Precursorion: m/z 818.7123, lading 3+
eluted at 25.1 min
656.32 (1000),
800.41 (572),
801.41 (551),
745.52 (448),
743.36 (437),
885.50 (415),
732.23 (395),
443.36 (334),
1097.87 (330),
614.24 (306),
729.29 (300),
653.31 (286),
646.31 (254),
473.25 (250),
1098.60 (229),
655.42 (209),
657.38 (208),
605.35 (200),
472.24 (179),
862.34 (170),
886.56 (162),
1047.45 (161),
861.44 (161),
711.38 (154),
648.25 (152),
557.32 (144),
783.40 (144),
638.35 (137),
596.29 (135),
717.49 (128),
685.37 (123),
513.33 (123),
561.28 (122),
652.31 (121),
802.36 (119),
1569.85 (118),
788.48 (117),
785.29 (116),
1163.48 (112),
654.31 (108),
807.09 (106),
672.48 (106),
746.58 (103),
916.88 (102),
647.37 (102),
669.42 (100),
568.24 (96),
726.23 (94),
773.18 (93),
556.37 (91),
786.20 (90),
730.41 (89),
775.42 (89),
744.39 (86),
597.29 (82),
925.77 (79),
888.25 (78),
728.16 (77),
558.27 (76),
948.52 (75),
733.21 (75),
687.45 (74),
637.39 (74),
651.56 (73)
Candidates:
- METNEQTMPTKYDPAAVEKDR [high]
Modified residues: none
Calculated monoisotopic mass: 2453.1203 Da
Matched intensity: 30%
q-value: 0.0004
Protein: Valine--tRNA ligase (valS, Q05873)
Order not shown by the fragments: N4-E5, T7-M8, P9-Y12, A16-R21
Interpreted peaks: 443.36 [y8++]; 605.35 [b5]; 717.49 [y6]; 728.16 [b12++]; 732.23 [y19+++]; 745.52 [y13++]; 775.42 [y20+++]; 785.29 [b13++]; 788.48 [y7]; 861.44 [y15++]; 885.50 [y8]; 886.56 [y8 iso1]; 925.77 [y16++]; 948.52 [b8-NH3]; 1047.45 [y18++]; 1097.87 [y19++]; 1163.48 [b10 or y10]; 1569.85 [b13]

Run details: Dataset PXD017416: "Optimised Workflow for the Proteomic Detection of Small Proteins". Biological source: Bacillus subtilis subsp. subtilis str. 168. enzyme=trypsin. Tandem mass spectra were obtained by CID. MS2 resolution: low (0.5 m/z tolerance).